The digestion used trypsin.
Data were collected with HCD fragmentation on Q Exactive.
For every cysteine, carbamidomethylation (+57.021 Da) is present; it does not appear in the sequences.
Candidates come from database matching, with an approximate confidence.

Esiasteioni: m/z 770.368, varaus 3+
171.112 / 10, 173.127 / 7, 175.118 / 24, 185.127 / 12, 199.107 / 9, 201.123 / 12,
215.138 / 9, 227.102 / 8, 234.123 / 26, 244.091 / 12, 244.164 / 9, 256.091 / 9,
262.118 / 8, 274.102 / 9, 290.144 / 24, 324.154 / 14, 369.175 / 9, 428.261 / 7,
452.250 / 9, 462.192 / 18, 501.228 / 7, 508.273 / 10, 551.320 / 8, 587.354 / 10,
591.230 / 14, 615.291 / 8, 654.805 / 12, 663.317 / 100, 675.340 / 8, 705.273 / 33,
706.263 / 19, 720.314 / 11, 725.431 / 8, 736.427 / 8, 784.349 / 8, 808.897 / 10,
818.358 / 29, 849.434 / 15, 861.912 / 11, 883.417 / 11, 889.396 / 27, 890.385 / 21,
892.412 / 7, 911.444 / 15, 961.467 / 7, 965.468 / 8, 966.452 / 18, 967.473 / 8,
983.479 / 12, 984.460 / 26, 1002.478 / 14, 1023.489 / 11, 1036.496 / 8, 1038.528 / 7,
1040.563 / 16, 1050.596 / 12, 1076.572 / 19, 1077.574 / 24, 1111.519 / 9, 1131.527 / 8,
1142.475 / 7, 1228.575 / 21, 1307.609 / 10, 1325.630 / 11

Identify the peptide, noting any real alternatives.
YKEN[Deamidated]FTVTPPEIALNEGDDR - 90%

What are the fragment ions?
y1 (175.118) | y2 (290.144) | y4 (462.192) | y5 (591.230) | y6 (705.273) | y7 (818.358) | y8 (889.396) | y9 (1002.478) | y10 (1131.527) | y11 (1228.575) | y12 (1325.630) | y12^2 (663.317) | b6 (784.349) | b7 (883.417) | b8 (984.460) | b11 (1307.609) | y12-NH3^2 (654.805) | b8-H2O (966.452) | internal TP-CO (171.112) | internal TV-CO (173.127) | internal IA (185.127) | internal TP (199.107) | internal TV (201.123) | internal PE (227.102) | internal NE (244.091) | internal PPE (324.154) | internal PPEIA (508.273)

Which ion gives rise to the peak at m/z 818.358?
m/z 818.358 corresponds to y7, i.e. the last 7 residues (LNEGDDR), charge 1+.

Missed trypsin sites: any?
It contains 1, located after K2.

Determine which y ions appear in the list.
y1, y2, y4, y5, y6, y7, y8, y9, y10, y11 and y12.

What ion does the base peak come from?
The ion y12^2 gives the peak at m/z 663.317; it corresponds to the last 12 residues (PPEIALNEGDDR), charge 2+.